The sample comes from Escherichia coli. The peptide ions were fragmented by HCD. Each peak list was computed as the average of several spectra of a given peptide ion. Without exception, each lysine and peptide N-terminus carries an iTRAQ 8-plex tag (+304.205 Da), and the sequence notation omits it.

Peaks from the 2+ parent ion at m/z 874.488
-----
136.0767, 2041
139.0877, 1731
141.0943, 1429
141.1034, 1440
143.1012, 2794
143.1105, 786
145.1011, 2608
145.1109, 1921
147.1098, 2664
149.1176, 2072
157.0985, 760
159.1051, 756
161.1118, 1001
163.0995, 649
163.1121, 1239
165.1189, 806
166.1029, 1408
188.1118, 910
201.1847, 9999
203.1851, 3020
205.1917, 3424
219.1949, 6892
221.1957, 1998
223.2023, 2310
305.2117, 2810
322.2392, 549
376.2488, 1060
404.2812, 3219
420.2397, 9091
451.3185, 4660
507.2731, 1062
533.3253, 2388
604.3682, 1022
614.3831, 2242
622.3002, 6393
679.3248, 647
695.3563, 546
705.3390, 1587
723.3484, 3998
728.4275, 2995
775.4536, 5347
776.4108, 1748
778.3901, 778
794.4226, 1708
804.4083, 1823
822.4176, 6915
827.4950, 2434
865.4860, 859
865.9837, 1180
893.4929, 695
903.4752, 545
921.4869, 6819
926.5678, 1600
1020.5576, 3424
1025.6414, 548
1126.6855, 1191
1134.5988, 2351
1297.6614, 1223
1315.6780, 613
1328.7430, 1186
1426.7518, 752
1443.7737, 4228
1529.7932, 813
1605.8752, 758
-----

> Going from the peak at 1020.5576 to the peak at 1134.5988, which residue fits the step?
The step is 114.0412; asparagine (N) has residue mass 114.0429 and matches it.

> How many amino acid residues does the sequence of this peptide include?
10 residues.

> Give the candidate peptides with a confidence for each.
DSDTVVVNYK
Confidence: 99%

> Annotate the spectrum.
420.2397  b1
822.4176  b5
921.4869  b6
622.3002  b3
451.3185  y1
723.3484  b4
1020.5576  b7
728.4275  y3
305.2117  tag ion
827.4950  y4
1134.5988  b8
614.3831  y2
136.0767  imm. Y
804.4083  b5-H2O
794.4226  a5
926.5678  y5
705.3390  b4-H2O
1297.6614  b9
1126.6855  y7
1328.7430  y9
865.9837  p-NH3++
507.2731  b2
865.4860  p-H2O++
893.4929  a6
1025.6414  y6
695.3563  a4
903.4752  b6-H2O

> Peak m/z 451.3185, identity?
m/z 451.3185 is y1: the last residue (K), charge 1+.

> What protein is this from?
FKBP-type peptidyl-prolyl cis-trans isomerase FkpA (fkpA, P45523), residues 163 to 172.